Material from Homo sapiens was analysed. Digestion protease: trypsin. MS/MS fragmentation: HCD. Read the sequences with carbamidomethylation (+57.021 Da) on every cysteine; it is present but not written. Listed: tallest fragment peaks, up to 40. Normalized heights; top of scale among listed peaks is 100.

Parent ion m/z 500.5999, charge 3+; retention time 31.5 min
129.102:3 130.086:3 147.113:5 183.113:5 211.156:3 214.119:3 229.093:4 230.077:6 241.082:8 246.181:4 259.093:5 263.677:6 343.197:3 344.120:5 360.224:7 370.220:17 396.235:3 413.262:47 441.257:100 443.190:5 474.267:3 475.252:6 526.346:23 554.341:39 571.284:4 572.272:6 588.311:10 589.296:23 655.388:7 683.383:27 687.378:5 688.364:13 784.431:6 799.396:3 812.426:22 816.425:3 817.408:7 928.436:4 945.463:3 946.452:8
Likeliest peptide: RVNAIEEVNN(deam)NVK [0.75]; RVNAIEEVN(deam)NNVK [0.20]
The peaks do not settle the modification site.
Species: Homo sapiens | Neutral mass: 1498.778 Da
Fragment matches for the first candidate: 129.102 (y1-H2O); 130.086 (y1-NH3); 147.113 (y1); 214.119 (internal VN); 230.077 (internal NN(deam)); 241.082 (internal EE-H2O); 246.181 (y2); 259.093 (internal EE); 343.197 (y3-NH3); 344.120 (internal NN(deam)N); 360.224 (y3); 370.220 (b3); 413.262 (a4); 441.257 (b4); 443.190 (internal VNN(deam)N); 475.252 (y4); 526.346 (a5); 554.341 (b5); 572.272 (y5-NH3); 589.296 (y5); 655.388 (a6); 683.383 (b6); 688.364 (y6); 784.431 (a7); 799.396 (y7-H2O); 812.426 (b7); 817.408 (y7); 928.436 (y8-H2O); 946.452 (y8)